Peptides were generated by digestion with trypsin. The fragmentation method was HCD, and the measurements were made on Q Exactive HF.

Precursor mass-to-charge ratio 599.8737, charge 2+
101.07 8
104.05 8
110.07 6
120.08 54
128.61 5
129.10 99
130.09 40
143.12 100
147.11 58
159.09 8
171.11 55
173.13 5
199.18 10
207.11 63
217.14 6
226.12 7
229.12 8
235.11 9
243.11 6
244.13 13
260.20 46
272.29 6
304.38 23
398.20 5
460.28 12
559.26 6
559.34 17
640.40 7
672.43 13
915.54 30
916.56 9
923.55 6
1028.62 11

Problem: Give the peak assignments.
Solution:
* 129.10 = y1-H2O
* 130.09 = y1-NH3
* 143.12 = a2
* 147.11 = y1
* 171.11 = b2
* 229.12 = int ID
* 244.13 = int DK
* 260.20 = y2
* 460.28 = y4
* 559.34 = y5
* 640.40 = b6
* 672.43 = y6
* 915.54 = y8
* 1028.62 = y9

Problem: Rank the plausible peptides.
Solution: GLIDKLVAELK [0.99]

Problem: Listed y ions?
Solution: y1, y2, y4, y5, y6, y8 and y9.

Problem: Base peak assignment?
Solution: The identity of the m/z 143.12 peak is a2: the first 2 residues (GL), charge 1+, minus CO.